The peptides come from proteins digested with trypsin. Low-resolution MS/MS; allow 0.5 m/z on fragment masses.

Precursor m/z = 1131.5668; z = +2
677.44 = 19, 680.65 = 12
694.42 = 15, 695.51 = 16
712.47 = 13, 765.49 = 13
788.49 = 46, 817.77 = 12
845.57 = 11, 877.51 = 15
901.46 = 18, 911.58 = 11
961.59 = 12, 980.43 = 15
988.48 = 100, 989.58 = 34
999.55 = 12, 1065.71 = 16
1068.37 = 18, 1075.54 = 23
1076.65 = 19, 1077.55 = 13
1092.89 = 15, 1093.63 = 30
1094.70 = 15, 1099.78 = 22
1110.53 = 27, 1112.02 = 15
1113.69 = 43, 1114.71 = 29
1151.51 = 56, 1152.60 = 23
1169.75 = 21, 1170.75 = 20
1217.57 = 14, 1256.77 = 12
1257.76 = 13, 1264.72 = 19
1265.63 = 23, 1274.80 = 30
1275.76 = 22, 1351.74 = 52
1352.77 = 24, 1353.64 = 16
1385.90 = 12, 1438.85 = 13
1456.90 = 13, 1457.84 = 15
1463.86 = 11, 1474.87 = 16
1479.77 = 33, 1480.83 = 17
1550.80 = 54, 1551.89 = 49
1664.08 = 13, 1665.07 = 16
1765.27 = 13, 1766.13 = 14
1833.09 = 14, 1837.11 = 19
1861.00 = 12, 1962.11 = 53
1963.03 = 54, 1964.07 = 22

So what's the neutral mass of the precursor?
It is 2261.119 Da, since (m/z − 1.00728) × 2 gives that value.

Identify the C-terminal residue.
K (lysine).

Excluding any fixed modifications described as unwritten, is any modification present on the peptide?
Nope.

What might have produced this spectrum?
AGNAIATIAQSIYSLDQDEPGK
How sure: almost certain
Next best: nothing close

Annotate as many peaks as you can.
[(694.42, "b8-H2O"), (695.51, "b8-NH3"), (712.47, "b8"), (765.49, "b9-H2O"), (788.49, "y7"), (901.46, "y8"), (911.58, "b10"), (988.48, "y9"), (989.58, "y9 iso1"), (1093.63, "b12-H2O"), (1151.51, "y10"), (1152.60, "y10 iso1"), (1256.77, "b13-H2O"), (1257.76, "b13-NH3"), (1264.72, "y11"), (1274.80, "b13"), (1275.76, "b13 iso1"), (1351.74, "y12"), (1352.77, "y12 iso1"), (1456.90, "b15-H2O"), (1457.84, "b15-NH3"), (1474.87, "b15"), (1479.77, "y13"), (1480.83, "y13 iso1"), (1550.80, "y14"), (1551.89, "y14 iso1"), (1833.09, "b18"), (1962.11, "b19"), (1963.03, "b19 iso1")]

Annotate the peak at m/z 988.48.
The peak at m/z 988.48 belongs to y9, i.e. the last 9 residues (SLDQDEPGK), charge 1+.

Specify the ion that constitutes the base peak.
m/z 988.48 is labelled y9, which refers to the last 9 residues (SLDQDEPGK), charge 1+.